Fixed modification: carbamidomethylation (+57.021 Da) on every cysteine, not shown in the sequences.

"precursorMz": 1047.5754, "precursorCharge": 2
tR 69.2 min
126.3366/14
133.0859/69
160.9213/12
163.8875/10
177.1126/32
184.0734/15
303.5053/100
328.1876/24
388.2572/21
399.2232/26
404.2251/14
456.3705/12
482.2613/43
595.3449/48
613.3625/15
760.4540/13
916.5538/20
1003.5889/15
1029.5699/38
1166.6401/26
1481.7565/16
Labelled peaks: b3 at 328.1876, y4 at 388.2572, b4 at 399.2232, b5-H2O at 482.2613, b6-H2O at 595.3449, b6 at 613.3625, y8 at 760.4540, y10 at 916.5538, y11 at 1003.5889, y12 at 1166.6401, y15 at 1481.7565
Possible peptides: {"(fo)-VTVATLSDIYSGVTSAIGALK": "uncertain"}
Measured neutral mass: 2093.136 Da

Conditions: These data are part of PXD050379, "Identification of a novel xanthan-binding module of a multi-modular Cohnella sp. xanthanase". Sample: Cohnella sp. Recorded for this sample: strain: 56 VKM B-36720; genome: JAZDQE000000000; material: culture supernatant (secretome); extract: in-gel tryptic digest. enzyme=trypsin. Fragmentation was carried out by HCD, with Q Exactive HF as the instrument.